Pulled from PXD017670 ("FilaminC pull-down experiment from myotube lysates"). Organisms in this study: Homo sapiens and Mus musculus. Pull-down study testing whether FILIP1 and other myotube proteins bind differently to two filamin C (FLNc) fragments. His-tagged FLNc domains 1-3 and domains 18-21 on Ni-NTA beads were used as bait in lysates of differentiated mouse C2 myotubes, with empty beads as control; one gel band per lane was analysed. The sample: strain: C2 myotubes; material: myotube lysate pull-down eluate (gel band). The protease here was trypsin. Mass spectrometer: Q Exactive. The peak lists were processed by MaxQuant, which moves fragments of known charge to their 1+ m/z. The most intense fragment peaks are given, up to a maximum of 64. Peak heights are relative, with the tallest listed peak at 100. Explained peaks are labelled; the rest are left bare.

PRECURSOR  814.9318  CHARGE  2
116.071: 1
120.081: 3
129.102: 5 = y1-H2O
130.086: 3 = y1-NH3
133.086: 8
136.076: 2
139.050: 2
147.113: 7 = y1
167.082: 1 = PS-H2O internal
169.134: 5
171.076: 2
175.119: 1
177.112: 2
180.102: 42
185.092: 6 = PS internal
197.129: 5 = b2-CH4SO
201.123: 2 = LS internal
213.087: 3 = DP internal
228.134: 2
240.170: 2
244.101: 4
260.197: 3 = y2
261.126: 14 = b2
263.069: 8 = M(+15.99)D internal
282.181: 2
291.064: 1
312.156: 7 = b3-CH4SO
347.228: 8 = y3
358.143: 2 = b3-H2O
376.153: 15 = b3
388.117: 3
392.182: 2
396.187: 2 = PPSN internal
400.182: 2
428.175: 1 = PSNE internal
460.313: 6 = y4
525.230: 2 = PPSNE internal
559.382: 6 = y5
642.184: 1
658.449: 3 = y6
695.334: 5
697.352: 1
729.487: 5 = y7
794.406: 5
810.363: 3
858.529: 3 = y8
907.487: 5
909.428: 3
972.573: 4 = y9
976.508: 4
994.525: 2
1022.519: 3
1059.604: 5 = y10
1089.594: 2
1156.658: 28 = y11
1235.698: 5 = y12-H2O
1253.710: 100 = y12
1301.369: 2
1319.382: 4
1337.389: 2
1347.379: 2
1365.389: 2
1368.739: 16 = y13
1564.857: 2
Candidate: LM(+15.99)DPPSNEAVVLSIK
Reliability: 0.99
Modified residues: oxidation on M2; Elemental formula: C71H121N17O24S; Calculated mass: 1627.8491 Da; From protein: ATP-dependent DNA/RNA helicase DHX36 (Dhx36, Q8VHK9); Taxon: Mus musculus; Residues whose order the peaks leave open: L1-M2